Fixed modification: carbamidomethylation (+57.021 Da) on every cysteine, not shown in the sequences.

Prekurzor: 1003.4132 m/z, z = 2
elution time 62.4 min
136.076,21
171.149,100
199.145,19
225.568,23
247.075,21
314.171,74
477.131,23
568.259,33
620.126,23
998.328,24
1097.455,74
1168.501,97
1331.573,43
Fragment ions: 568.259 = y4 | 1097.455 = y9 | 1168.501 = y10 +A | 1331.573 = y11 +Y | 199.145 = b2 +VV | 314.171 = b3 +D | 171.149 = a2 | 247.075 = int(DM) | 477.131 = int(DMDD) | 136.076 = immonium Y
Call: VVDMDDYAADDDIYEEK - very likely, 90%
Formula: C85H124N18O36S | Calculated mass: 2004.8146 Da | Bonds covered: 6 of 16 | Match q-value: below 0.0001 | From protein: NADPH--cytochrome P450 reductase (A0A3Q7G913) | Location: 112-128 | Neutral mass: 2004.812 Da | Order taken from the database: M4-D6, A9-I13, Y14-K17

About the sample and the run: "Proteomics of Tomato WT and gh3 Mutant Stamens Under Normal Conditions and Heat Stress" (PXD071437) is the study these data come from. The sample derives from Solanum lycopersicum. The sample: strain: Micro-Tom; material: stamens from 10 mm floral buds. Protease used: trypsin. Instrument = Q Exactive.